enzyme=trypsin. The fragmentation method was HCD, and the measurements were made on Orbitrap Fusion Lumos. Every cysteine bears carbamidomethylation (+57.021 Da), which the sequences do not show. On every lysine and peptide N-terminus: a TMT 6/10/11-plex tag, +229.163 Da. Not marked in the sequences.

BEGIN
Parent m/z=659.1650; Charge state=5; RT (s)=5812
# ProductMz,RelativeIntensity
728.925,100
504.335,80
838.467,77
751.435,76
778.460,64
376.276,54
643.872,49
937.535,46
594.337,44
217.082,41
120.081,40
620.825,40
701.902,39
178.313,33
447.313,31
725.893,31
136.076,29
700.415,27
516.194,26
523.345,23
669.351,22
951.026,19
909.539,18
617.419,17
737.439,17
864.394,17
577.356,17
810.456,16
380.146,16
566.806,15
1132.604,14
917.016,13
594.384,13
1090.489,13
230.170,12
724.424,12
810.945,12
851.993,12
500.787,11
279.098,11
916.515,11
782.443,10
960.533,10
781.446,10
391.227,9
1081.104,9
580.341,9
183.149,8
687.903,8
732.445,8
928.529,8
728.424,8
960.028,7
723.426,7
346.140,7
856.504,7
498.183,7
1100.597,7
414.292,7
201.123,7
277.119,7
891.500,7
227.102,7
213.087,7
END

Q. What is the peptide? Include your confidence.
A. SKPETGEVIGVFESLQPSDTDLGAK, 99%

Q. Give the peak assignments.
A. 376.276 y1 | 447.313 y2 | 504.335 y3 | 617.419 y4 | 732.445 y5 | 1132.604 y9 | 566.806 y9++ | 594.337 b7++ | 643.872 b8++ | 700.415 b9++ | 728.925 b10++ | 778.460 b11++ | 851.993 b12++ | 916.515 b13++ | 960.028 b14++ | 951.026 b14-H2O++ | 201.123 int. SL | 217.082 int. ES | 227.102 int. PE | 277.119 int. FE | 516.194 int. PSDTD | 120.081 Imm-F | 230.170 cleaved tag | 917.016 b13++ isotope | 960.533 b14++ isotope